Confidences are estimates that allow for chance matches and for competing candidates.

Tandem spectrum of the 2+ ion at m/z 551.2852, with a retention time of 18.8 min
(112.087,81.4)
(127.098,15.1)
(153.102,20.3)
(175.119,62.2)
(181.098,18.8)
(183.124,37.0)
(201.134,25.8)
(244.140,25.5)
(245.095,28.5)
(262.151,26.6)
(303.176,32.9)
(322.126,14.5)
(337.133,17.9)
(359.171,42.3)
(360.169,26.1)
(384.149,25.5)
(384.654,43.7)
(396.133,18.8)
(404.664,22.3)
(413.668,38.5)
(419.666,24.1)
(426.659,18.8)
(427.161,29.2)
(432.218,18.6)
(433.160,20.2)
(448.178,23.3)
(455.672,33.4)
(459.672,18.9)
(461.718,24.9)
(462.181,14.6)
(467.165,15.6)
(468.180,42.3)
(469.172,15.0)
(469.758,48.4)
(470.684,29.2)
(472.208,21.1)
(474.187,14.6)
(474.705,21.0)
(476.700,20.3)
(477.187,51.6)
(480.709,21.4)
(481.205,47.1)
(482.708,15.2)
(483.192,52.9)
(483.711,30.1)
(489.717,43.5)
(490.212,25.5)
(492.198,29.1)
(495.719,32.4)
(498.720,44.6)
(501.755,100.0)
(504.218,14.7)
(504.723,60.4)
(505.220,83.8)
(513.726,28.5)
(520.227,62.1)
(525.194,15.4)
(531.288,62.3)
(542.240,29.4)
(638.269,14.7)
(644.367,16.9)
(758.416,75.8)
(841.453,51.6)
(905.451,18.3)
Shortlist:
* VPM[Oxidation]NIVEQR (confidence 0.90)
PTMs: oxidation on M3 | Calculated mass: 1100.5648 Da | Error: -8.1 ppm | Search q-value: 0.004 | Order taken from the database: none
Peak labels:
(112.087,81.4) (Imm-R-NH3)
(127.098,15.1) (unknown)
(153.102,20.3) (unknown)
(175.119,62.2) (y1+)
(181.098,18.8) (unknown)
(183.124,37.0) (unknown)
(201.134,25.8) (unknown)
(244.140,25.5) (unknown)
(245.095,28.5) (unknown)
(262.151,26.6) (unknown)
(303.176,32.9) (y2+)
(322.126,14.5) (unknown)
(337.133,17.9) (unknown)
(359.171,42.3) (unknown)
(360.169,26.1) (unknown)
(384.149,25.5) (unknown)
(384.654,43.7) (unknown)
(396.133,18.8) (unknown)
(404.664,22.3) (unknown)
(413.668,38.5) (unknown)
(419.666,24.1) (unknown)
(426.659,18.8) (unknown)
(427.161,29.2) (unknown)
(432.218,18.6) (y3+)
(433.160,20.2) (unknown)
(448.178,23.3) (unknown)
(455.672,33.4) (unknown)
(459.672,18.9) (unknown)
(461.718,24.9) (unknown)
(462.181,14.6) (unknown)
(467.165,15.6) (unknown)
(468.180,42.3) (unknown)
(469.172,15.0) (unknown)
(469.758,48.4) (y8-CH4SO++)
(470.684,29.2) (unknown)
(472.208,21.1) (unknown)
(474.187,14.6) (unknown)
(474.705,21.0) (unknown)
(476.700,20.3) (unknown)
(477.187,51.6) (unknown)
(480.709,21.4) (unknown)
(481.205,47.1) (unknown)
(482.708,15.2) (unknown)
(483.192,52.9) (unknown)
(483.711,30.1) (unknown)
(489.717,43.5) (unknown)
(490.212,25.5) (unknown)
(492.198,29.1) (unknown)
(495.719,32.4) (unknown)
(498.720,44.6) (unknown)
(501.755,100.0) (y8++)
(504.218,14.7) (unknown)
(504.723,60.4) (unknown)
(505.220,83.8) (unknown)
(513.726,28.5) (unknown)
(520.227,62.1) (unknown)
(525.194,15.4) (unknown)
(531.288,62.3) (y4+)
(542.240,29.4) (unknown)
(638.269,14.7) (unknown)
(644.367,16.9) (y5+)
(758.416,75.8) (y6+)
(841.453,51.6) (y7-CH4SO+)
(905.451,18.3) (y7+)

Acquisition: The proteins were cleaved with trypsin. Recorded with HCD fragmentation (instrument: Q Exactive).